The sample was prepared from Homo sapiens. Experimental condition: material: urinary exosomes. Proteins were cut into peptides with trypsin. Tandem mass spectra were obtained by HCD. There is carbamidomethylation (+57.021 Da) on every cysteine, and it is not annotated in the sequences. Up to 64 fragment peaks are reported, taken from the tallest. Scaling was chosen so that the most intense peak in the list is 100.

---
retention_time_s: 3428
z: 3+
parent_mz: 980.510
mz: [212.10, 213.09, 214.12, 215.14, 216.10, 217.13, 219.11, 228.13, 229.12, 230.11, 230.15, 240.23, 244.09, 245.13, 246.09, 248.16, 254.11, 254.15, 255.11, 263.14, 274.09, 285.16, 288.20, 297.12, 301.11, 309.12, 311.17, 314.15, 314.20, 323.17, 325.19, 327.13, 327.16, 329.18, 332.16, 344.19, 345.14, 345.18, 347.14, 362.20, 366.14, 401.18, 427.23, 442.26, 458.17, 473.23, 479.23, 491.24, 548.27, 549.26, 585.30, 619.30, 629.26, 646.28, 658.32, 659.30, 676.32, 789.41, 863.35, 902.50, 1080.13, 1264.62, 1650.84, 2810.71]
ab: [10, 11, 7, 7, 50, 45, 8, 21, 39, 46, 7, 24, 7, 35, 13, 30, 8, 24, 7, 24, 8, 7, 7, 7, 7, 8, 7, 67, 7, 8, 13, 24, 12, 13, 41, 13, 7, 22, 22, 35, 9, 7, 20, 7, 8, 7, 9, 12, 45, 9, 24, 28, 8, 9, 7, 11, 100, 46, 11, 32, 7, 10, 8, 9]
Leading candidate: VETNMAFSPFSIASLLTQVLLGAGENTK at M+1
ID confidence: highly likely, 85%
Elemental formula: C131H212N32O42S
Matched intensity: 56%
Species: Homo sapiens
Annotated peaks: 229.12: b2; 230.15: y2-H2O; 248.16: y2; 301.11: int(GEN); 314.15: int(FSP-H2O); 314.20: int(SLL); 327.13: int(ETN-H2O); 329.18: int(TQV); 332.16: int(FSP); 344.19: y3-H2O; 345.14: int(ETN); 345.18: y3-NH3; 347.14: int(TNM); 362.20: y3; 442.26: int(LTQV); 473.23: y4-H2O; 479.23: int(FSPF); 491.24: y4; 548.27: y5; 619.30: y6; 629.26: b6-NH3; 646.28: b6; 658.32: y7-H2O; 659.30: y7-NH3; 676.32: y7; 789.41: y8; 863.35: b8-NH3; 902.50: y9